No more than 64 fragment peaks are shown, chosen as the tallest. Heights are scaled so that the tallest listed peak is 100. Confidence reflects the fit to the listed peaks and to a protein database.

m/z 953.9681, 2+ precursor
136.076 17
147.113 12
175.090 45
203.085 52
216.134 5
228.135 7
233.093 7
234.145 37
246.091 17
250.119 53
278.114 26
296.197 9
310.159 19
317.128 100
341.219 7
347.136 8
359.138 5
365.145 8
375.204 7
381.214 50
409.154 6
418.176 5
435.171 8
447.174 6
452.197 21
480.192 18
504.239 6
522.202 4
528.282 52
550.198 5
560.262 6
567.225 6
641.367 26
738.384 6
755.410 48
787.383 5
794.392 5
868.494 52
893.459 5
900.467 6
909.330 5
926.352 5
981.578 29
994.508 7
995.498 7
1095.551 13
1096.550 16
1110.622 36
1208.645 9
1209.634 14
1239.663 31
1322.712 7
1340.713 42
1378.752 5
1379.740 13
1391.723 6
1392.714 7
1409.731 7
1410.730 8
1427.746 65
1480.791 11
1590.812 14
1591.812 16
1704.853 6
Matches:
1. AMNYSTEEILNLFFSK (confidence 99%)
Mods: none | Formula: C87H131N19O27S | Error: +1.8 ppm | Backbone bonds with an ion: 14 of 15 | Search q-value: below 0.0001 | Species: Photorhabdus laumondii | Neutral mass: 1905.922 Da | Order not fixed by the main ion series: A1-M2
Peak labels:
136.076 17 Y immonium
147.113 12 y(1)
175.090 45 a(2)
203.085 52 b(2)
216.134 5 y(2)-H2O
228.135 7 LN internal
233.093 7 unassigned
234.145 37 y(2)
246.091 17 MN internal
250.119 53 NY-CO internal
278.114 26 NY internal
296.197 9 unassigned
310.159 19 unassigned
317.128 100 b(3)
341.219 7 ILN internal
347.136 8 NYS-H2O internal
359.138 5 unassigned
365.145 8 NYS internal
375.204 7 NLF internal
381.214 50 y(3)
409.154 6 MNY internal
418.176 5 unassigned
435.171 8 unassigned
447.174 6 STEE internal
452.197 21 a(4)
480.192 18 b(4)
504.239 6 unassigned
522.202 4 unassigned
528.282 52 y(4)
550.198 5 b(5)-NH3
560.262 6 unassigned
567.225 6 b(5)
641.367 26 y(5)
738.384 6 y(6)-NH3
755.410 48 y(6)
787.383 5 unassigned
794.392 5 unassigned
868.494 52 y(7)
893.459 5 unassigned
900.467 6 unassigned
909.330 5 b(8)-NH3
926.352 5 b(8)
981.578 29 y(8)
994.508 7 unassigned
995.498 7 unassigned
1095.551 13 unassigned
1096.550 16 unassigned
1110.622 36 y(9)
1208.645 9 unassigned
1209.634 14 unassigned
1239.663 31 y(10)
1322.712 7 y(11)-H2O
1340.713 42 y(11)
1378.752 5 unassigned
1379.740 13 unassigned
1391.723 6 unassigned
1392.714 7 unassigned
1409.731 7 y(12)-H2O
1410.730 8 y(12)-NH3
1427.746 65 y(12)
1480.791 11 unassigned
1590.812 14 y(13)
1591.812 16 y(13) M+1
1704.853 6 y(14)

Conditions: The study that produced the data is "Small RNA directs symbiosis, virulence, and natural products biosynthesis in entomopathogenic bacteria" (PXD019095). The sample under study is from Photorhabdus laumondii. Peptides were generated by digestion with trypsin. Mass spectrometer: Q Exactive.